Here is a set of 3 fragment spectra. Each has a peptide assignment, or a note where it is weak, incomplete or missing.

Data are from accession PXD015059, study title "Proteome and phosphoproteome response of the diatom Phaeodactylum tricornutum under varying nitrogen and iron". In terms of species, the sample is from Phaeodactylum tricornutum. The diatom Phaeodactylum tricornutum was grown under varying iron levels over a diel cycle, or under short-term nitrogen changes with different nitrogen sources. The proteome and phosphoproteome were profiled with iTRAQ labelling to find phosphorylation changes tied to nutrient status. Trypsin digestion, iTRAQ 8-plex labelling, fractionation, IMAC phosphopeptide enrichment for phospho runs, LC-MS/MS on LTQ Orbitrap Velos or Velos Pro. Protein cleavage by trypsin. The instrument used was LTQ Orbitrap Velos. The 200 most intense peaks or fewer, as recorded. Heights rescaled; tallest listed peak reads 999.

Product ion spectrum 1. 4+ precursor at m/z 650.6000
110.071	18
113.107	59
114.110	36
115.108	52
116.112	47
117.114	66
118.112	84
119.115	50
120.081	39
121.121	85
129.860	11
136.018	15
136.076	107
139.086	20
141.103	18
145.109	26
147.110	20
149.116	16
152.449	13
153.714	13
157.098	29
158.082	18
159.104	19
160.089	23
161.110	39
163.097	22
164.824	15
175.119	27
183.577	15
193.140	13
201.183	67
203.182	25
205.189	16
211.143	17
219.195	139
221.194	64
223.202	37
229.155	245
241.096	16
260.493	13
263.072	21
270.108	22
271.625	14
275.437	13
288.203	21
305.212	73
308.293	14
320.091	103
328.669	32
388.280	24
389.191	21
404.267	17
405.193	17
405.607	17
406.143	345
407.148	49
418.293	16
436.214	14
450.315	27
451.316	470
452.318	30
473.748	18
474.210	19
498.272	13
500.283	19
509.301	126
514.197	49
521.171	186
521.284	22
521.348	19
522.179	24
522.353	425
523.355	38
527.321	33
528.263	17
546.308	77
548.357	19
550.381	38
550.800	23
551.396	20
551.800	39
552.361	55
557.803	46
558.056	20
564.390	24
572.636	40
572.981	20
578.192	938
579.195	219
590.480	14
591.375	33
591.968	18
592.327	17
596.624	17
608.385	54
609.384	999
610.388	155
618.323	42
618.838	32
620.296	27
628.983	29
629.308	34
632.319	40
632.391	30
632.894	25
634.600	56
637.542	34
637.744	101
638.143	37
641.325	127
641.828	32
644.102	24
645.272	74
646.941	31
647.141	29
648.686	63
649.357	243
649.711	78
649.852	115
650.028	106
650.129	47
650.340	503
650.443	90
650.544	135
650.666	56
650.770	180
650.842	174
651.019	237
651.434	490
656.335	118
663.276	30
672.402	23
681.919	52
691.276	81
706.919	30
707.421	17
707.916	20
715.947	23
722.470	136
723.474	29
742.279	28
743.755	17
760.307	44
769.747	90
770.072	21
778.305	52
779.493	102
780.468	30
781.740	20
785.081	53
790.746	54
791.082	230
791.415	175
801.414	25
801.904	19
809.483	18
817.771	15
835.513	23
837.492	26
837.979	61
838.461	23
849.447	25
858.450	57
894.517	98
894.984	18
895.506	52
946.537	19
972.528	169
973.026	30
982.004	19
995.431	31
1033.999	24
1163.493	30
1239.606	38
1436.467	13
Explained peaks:
  229.155 y2
  835.513 y5
  715.947 y7++
  780.468 y8++
  837.979 y9++
  895.506 y10++
  972.528 y12++
  648.686 y12+++
  509.301 b2
  656.335 b3
  801.414 b9++
  791.082 b13+++
  211.143 y2-H2O
  634.600 precursor-CH4SO++++
  136.076 imm. Y
  305.212 tag ion
  113.107 reporter ion
  114.110 reporter ion
  115.108 reporter ion
  116.112 reporter ion
  117.114 reporter ion
  118.112 reporter ion
  119.115 reporter ion
  121.121 reporter ion
  791.415 b13+++ isotope
  973.026 y12++ isotope
Peptide: [iTRAQ8plex]-FGM[Oxidation]PGDDEK[iTRAQ8plex]YSSK[iTRAQ8plex]PL
Assignment confidence: 0.95
Other candidates: none found

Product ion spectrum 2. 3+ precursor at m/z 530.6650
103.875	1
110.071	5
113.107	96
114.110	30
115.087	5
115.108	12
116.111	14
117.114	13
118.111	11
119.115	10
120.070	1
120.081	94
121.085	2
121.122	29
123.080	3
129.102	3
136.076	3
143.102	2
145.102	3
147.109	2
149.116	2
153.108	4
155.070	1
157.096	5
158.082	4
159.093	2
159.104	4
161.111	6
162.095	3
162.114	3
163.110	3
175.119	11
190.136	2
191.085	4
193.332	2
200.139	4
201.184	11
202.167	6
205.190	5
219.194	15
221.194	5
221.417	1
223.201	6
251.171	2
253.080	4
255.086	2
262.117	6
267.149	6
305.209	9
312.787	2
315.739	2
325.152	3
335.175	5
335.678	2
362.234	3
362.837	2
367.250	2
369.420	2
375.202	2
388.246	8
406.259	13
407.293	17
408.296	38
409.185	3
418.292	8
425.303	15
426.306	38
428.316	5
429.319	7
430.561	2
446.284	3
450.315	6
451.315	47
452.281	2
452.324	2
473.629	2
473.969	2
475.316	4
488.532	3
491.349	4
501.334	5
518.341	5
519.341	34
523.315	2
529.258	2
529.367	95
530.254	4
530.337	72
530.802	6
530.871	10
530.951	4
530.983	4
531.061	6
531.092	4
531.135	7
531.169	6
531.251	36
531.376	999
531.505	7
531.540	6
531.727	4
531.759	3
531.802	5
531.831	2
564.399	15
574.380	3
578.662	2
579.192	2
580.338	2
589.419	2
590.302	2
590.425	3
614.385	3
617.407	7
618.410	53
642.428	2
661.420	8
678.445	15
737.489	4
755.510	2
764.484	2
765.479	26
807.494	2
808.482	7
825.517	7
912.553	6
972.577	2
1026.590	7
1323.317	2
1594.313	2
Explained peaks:
  451.315 y1
  564.399 y2
  678.445 y3
  825.517 y4
  972.577 y5
  406.259 b1
  519.341 b2
  618.410 b3
  765.479 b4
  912.553 b5
  1026.590 b6
  661.420 y3-NH3
  808.482 y4-NH3
  501.334 b2-H2O
  491.349 a2
  590.425 a3
  737.489 a4
  375.202 int FNL
  409.185 int FFN
  305.209 tag ion
  113.107 reporter ion
  114.110 reporter ion
  115.108 reporter ion
  116.111 reporter ion
  117.114 reporter ion
  118.111 reporter ion
  119.115 reporter ion
  121.122 reporter ion
Peptide: [iTRAQ8plex]-TIVFFNLK[iTRAQ8plex]
Assignment confidence: 0.99
Other candidates: none found

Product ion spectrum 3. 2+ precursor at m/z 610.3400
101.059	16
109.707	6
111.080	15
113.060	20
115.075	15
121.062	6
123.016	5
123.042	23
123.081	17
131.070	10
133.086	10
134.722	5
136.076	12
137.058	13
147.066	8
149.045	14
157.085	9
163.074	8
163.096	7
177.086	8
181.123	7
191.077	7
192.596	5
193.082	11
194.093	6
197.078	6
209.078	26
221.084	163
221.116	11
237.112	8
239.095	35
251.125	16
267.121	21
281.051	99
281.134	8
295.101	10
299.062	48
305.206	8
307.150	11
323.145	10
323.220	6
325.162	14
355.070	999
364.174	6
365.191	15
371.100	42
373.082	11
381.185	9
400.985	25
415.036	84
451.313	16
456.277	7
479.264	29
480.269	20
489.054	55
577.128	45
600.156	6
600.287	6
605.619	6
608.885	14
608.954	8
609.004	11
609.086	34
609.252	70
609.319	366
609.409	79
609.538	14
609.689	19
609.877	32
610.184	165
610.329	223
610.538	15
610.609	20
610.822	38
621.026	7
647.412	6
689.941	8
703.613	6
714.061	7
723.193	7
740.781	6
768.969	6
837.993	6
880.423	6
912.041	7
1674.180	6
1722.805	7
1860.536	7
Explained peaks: no ion series assigned
Peptide: no reliable match